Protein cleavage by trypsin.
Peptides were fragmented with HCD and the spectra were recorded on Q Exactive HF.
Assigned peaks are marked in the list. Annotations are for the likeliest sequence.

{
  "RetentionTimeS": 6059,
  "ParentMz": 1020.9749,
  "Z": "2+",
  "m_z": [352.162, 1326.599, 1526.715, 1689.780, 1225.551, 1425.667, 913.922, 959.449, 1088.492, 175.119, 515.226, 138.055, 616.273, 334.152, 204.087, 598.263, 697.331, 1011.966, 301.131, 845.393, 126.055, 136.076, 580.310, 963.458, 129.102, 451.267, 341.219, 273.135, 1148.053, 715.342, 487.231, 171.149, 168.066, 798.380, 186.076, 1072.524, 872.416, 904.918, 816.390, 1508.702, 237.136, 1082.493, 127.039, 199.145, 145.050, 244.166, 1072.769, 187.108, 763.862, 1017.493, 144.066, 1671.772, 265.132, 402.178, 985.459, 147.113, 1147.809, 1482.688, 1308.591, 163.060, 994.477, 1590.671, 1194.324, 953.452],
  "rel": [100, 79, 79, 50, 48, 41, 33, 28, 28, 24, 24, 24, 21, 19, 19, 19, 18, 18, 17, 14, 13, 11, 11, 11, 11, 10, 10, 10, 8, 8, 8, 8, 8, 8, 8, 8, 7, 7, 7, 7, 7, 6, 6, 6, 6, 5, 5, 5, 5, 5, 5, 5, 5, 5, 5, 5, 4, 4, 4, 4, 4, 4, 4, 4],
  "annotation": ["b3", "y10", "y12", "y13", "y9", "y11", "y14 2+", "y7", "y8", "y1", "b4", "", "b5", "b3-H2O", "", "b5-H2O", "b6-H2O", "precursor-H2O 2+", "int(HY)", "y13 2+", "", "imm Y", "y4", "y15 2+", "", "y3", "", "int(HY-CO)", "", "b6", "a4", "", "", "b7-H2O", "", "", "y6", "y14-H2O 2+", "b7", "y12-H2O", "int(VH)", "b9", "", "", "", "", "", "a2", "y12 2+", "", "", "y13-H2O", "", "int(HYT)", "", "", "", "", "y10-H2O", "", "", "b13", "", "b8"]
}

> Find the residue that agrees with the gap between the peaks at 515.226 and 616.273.
The separation is 101.047, consistent with threonine (T) at residue mass 101.048.

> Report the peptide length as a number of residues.
The peptide is 16 residues long.

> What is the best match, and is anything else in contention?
{"DVHYTVTHESYEEYIR": "99%"}

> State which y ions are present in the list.
y1, y3, y4, y6, y7, y8, y9, y10, y11, y12, y13, y14 and y15.

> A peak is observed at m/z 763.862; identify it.
Peak m/z 763.862 -> y12 2+: the last 12 residues (TVTHESYEEYIR), charge 2+.